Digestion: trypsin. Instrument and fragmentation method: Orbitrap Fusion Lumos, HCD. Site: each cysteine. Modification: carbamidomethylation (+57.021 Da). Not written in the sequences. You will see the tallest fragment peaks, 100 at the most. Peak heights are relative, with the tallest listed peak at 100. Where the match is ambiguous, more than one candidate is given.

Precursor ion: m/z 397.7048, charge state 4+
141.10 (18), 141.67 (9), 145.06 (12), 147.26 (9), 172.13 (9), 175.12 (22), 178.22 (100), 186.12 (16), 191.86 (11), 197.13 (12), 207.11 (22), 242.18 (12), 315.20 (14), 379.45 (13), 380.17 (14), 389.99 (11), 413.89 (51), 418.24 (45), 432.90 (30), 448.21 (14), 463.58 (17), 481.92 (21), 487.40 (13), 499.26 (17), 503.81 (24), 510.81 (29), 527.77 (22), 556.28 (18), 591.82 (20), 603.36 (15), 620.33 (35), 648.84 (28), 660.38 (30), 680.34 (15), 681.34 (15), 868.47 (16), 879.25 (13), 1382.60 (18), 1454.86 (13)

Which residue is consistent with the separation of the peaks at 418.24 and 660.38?
They sit 242.14 apart, and that matches lysine (K) with a diglycine remnant of ubiquitin (residue mass 242.14).

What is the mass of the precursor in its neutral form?
The m/z less the proton mass (1.00728), all multiplied by 4, is 1586.790 Da.

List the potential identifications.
{"GSFGKDQAHK[+114.0429]GSVR": "95%"}

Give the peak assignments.
b2	145.06
y1	175.12
y10+++	413.89
y4	418.24
y11+++	432.90
y12+++	481.92
y9++	556.28
y10++	620.33
y11++	648.84
y5	660.38
y7	868.47

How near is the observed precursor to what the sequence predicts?
Error -0.8 ppm vs. calculated m/z 397.7051.